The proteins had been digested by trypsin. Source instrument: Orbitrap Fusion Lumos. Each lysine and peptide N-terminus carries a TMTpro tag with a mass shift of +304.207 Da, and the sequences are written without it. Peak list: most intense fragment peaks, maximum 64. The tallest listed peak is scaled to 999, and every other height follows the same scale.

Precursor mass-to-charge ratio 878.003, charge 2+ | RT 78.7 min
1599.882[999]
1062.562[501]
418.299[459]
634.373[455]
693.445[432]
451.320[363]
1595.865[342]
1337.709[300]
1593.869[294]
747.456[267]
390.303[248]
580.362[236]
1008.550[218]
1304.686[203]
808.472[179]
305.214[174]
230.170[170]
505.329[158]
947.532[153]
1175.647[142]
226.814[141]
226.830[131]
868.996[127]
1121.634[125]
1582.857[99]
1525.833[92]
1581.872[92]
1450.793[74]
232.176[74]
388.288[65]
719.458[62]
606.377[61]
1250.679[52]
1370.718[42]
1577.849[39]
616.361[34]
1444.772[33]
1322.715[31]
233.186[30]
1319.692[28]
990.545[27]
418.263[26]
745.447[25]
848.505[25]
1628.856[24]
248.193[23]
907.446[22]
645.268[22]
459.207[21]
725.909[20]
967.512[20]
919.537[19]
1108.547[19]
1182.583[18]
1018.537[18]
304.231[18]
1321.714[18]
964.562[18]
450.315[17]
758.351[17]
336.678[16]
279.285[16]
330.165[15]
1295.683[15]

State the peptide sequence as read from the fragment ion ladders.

Precursor m/z 878.003, charge 2+, neutral mass 1753.991 Da.

y series, C-terminal residue first, counted from water plus a proton (19.018):
y1 451.320: +432.302 = K(+304.21)
y2 580.362: +129.042 = E
y3 693.445: +113.083 = L/I
y4 808.472: +115.027 = D
y6 1008.550: +200.078 = a mass that would fit A + E, or C + P
y7 1121.634: +113.084 = L/I
y8 1250.679: +129.045 = E
y9 1337.709: +87.030 = S
MH+ - last y ion: 417.29 = L/I with the terminal +304.21

b ladder from the N-terminus, baseline proton = 1.007:
b1 418.299: +417.292 = L/I with the terminal +304.21
b2 505.329: +87.030 = S
b3 634.373: +129.044 = E
b4 747.456: +113.083 = L/I
b6 947.532: +200.076 = a mass that would fit A + E, or C + P
b7 1062.562: +115.030 = D
b8 1175.647: +113.085 = L/I
b9 1304.686: +129.039 = E
Delta mass, final b ion to full peptide (MH+ minus water): 432.30 = K(+304.21)

These steps get as far as LSEL<200.076>DLEK, leaving the gaps open. Read L as L or I.

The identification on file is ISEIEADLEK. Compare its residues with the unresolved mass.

EA accounts for the 200.076 gap (calc. 200.080).
Calculated mass 1753.996 Da; observed 1753.991 Da.

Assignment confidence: 99%
Peak labels:
305.214 tag ion
330.165 internal SEI
390.303 a1
418.299 b1
451.320 y1
459.207 internal SEIE
505.329 b2
580.362 y2
606.377 a3
616.361 b3-H2O
634.373 b3
693.445 y3
719.458 a4
747.456 b4
808.472 y4
868.996 prec-H2O^2
919.537 a6
947.532 b6
990.545 y6-H2O
1008.550 y6
1062.562 b7
1121.634 y7
1175.647 b8
1250.679 y8
1304.686 b9
1319.692 y9-H2O
1337.709 y9